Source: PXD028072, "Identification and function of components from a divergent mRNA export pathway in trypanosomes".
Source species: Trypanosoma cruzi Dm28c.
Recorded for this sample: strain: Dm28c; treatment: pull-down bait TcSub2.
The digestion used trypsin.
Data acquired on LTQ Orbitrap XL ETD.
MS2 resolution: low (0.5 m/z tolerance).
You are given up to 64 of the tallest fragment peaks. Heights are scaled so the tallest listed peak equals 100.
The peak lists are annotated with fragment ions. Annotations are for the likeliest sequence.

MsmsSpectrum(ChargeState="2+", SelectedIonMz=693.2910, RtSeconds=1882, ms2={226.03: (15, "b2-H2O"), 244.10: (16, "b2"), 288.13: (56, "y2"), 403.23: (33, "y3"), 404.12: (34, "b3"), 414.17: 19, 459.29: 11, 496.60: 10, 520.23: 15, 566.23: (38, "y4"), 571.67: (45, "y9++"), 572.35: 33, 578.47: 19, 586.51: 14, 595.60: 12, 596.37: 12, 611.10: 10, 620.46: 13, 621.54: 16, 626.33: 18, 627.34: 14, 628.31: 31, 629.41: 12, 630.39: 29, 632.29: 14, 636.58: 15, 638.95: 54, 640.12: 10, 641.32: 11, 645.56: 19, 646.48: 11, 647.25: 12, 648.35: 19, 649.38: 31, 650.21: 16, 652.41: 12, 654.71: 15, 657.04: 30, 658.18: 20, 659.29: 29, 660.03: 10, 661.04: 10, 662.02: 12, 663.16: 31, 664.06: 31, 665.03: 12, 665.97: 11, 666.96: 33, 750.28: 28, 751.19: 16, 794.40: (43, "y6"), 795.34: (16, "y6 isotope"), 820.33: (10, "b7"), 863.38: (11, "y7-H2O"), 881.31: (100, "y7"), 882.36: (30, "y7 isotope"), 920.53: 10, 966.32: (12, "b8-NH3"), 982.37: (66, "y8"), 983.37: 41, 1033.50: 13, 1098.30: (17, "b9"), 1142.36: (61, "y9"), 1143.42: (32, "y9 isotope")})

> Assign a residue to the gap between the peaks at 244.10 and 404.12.
Observed 160.02, residue mass 160.03, matched to cysteine (C) with carbamidomethylation.

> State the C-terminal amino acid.
Arginine, i.e. R.

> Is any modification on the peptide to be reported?
Yes, the following: carbamidomethylation on C3.

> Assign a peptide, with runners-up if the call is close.
NEC[+57.0215]TSNNYDLR, confident, 99%

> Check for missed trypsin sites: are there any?
Missed cleavages: none.

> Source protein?
Putative amastin (C4B63_42g60, A0A2V2V815), residues 59 to 69.